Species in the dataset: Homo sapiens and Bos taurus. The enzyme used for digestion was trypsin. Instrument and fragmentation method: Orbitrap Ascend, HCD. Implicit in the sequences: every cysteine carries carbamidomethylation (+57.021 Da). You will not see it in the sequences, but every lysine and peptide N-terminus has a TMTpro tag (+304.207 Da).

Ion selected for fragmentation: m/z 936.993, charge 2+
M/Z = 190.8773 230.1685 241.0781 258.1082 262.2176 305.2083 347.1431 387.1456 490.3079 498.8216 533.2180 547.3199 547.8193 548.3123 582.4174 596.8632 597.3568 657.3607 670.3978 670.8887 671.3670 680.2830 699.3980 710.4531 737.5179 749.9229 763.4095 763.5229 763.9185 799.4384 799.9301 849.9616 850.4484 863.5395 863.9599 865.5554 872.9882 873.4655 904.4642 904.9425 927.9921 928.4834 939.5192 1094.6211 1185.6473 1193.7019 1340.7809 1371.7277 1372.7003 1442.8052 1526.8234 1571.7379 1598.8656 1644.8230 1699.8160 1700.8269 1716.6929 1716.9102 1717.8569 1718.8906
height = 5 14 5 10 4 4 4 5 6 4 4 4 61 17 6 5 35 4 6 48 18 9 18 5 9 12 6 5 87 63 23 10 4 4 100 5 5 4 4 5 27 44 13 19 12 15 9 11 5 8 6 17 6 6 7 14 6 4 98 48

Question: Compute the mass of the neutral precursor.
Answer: The m/z less the proton mass (1.00728), all multiplied by 2, is 1871.971 Da.

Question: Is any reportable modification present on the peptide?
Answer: Nope.

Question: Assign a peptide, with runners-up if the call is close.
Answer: KQNDVFGEAEQ
ID confidence: 99%

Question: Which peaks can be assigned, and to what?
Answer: y5 at 533.2180, y6 +F at 680.2830, b1 +K at 737.5179, b2 +Q at 865.5554, b4 +ND at 1094.6211, b5 +V at 1193.7019, b5^2 at 597.3568, b6 +F at 1340.7809, b6^2 at 670.8887, b7^2 +G at 699.3980, b8 +E at 1526.8234, b8^2 at 763.9185, b9^2 +A at 799.4384, b10^2 +E at 863.9599, y2-18 at 258.1082, prec-18^2 at 927.9921, prec-17^2 at 928.4834, int GEAE at 387.1456

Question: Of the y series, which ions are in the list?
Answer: y5 and y6.